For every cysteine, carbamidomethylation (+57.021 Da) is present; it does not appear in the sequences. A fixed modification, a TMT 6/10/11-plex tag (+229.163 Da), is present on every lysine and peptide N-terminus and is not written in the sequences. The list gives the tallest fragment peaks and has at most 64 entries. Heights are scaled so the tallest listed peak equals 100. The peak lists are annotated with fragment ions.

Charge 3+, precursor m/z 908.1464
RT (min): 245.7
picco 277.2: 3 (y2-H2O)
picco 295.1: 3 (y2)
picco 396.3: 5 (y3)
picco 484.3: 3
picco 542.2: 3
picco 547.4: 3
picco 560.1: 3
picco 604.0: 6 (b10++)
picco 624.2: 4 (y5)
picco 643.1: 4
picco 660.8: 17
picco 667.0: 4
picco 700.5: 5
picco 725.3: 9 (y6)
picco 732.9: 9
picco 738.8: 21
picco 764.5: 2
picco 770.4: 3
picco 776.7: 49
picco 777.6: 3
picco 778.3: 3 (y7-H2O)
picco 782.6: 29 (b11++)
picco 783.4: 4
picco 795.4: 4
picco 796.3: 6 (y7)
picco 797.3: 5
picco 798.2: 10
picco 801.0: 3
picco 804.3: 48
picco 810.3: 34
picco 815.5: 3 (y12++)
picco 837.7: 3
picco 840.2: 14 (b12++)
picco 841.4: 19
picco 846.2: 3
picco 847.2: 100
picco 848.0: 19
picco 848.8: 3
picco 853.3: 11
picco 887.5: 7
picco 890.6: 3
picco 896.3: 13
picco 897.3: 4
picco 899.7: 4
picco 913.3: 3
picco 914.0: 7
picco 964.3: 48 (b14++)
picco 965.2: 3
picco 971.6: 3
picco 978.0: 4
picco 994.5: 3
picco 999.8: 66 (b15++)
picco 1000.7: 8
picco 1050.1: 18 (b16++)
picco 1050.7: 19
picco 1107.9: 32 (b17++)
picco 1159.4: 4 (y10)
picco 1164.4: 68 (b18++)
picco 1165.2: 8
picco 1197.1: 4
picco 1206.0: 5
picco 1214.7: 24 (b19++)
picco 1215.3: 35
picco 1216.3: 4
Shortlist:
- TPFGAYGGLLKDFTATDLTEF - 0.99
Mods: only the fixed ones; Monoisotopic mass: 2721.4307 Da; Mass error: -4.9 ppm; Share of listed intensity explained: 39%; Backbone bonds with an ion: 10 of 20; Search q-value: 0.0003; Protein: 3-ketoacyl-CoA thiolase, mitochondrial (Acaa2, P13437); Protein's organism: Rattus norvegicus; Peptide ends: one end was not made by the enzyme; Order not fixed by the main ion series: T1-L9, F13-T14, E20-F21

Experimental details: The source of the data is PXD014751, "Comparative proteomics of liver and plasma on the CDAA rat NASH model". Taxon: Rattus norvegicus. The peptides result from digestion with trypsin. Fragmentation by CID; spectra measured on Orbitrap Fusion Lumos. Low-resolution MS/MS; allow 0.5 m/z on fragment masses.